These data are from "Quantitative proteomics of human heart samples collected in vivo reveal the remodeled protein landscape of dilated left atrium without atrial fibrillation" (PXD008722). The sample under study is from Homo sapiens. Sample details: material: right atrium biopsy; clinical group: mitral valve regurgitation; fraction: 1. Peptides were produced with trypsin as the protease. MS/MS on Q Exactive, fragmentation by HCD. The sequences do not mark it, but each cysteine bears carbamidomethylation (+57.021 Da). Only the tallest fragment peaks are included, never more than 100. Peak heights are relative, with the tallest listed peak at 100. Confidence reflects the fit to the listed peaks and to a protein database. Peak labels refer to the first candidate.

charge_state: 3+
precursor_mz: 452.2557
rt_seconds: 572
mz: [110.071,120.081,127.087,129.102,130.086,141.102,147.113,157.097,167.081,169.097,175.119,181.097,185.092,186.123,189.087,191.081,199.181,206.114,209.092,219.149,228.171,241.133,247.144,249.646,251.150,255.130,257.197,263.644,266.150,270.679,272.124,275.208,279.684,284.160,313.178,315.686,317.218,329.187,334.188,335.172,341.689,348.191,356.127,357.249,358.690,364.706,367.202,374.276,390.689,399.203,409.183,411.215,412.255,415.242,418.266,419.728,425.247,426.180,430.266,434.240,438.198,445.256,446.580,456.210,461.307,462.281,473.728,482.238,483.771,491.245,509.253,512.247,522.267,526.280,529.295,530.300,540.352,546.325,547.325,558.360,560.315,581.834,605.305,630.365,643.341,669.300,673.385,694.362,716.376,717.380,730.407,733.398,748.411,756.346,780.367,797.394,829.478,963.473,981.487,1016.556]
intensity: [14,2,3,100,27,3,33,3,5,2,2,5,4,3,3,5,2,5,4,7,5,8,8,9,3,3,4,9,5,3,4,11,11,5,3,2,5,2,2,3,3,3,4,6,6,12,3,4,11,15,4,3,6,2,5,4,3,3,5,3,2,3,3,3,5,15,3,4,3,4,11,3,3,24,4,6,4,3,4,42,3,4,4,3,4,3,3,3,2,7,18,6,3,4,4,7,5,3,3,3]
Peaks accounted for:
147.113,y1+
275.208,y2+
374.276,y3+
461.307,y4+
558.360,y5+
279.684,y5++
673.385,y6+
730.407,y7+
829.478,y8+
415.242,y8++
483.771,y9++
526.280,b4+
263.644,b4++
313.178,b5++
341.689,b6++
797.394,b7+
399.203,b7++
981.487,b9+
491.245,b9++
129.102,y1-H2O+
130.086,y1-NH3+
257.197,y2-H2O+
357.249,y3-NH3+
540.352,y5-H2O+
270.679,y5-H2O++
462.281,b4-CH4SO+
509.253,b4-NH3+
255.130,b4-NH3++
733.398,b7-CH4SO+
780.367,b7-NH3+
390.689,b7-NH3++
963.473,b9-H2O+
482.238,b9-H2O++
1016.556,b10-CH4SO+
446.580,parent-NH3+++
157.097,int. VG
167.081,int. PS-H2O
185.092,int. PS
228.171,int. VK
251.150,int. LH
266.150,int. PSV-H2O
272.124,int. VGD
284.160,int. PSV
409.183,int. HVGD
412.255,int. PSVK
110.071,imm. H
Peptide: KM[Oxidation]LHVGDPSVKK
Confidence: 99%
Precursor mass error: +1.0 ppm
Bond coverage: 9 of 11
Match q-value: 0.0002
Protein: Plakophilin-2 (PKP2, Q99959)
Location: 736-747
Taxon: Homo sapiens
Order not shown by the fragments: K1-L3